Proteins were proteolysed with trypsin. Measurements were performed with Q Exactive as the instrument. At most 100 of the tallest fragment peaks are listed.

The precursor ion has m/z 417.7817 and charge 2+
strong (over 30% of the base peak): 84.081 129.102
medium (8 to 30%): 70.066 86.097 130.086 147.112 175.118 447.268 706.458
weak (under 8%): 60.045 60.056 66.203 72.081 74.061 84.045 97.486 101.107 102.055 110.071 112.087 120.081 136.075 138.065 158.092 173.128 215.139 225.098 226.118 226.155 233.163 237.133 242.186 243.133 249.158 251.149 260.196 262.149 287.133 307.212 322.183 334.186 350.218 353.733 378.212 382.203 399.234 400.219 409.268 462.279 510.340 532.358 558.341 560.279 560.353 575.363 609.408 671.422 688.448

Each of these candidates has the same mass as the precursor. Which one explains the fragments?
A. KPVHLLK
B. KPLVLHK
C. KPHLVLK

KPVHLLK (A). Matches among the b and y ions: 10 for A, 6 for B and 8 for C.

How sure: very strong, 99%
Ion assignments: 70.066 (imm P), 72.081 (imm V), 84.081 (imm K-NH3), 86.097 (imm L/I), 101.107 (a1), 110.071 (imm H), 129.102 (y1-H2O), 130.086 (y1-NH3), 147.112 (y1), 226.155 (b2), 242.186 (y2-H2O), 260.196 (y2), 307.212 (b3-H2O), 334.186 (PVH internal), 350.218 (VHL internal), 353.733 (y6++), 409.268 (precursor-NH3++), 447.268 (PVHL internal), 462.279 (b4), 510.340 (y4), 558.341 (b5-NH3), 560.353 (PVHLL internal), 575.363 (b5), 609.408 (y5), 671.422 (b6-NH3), 688.448 (b6), 706.458 (y6)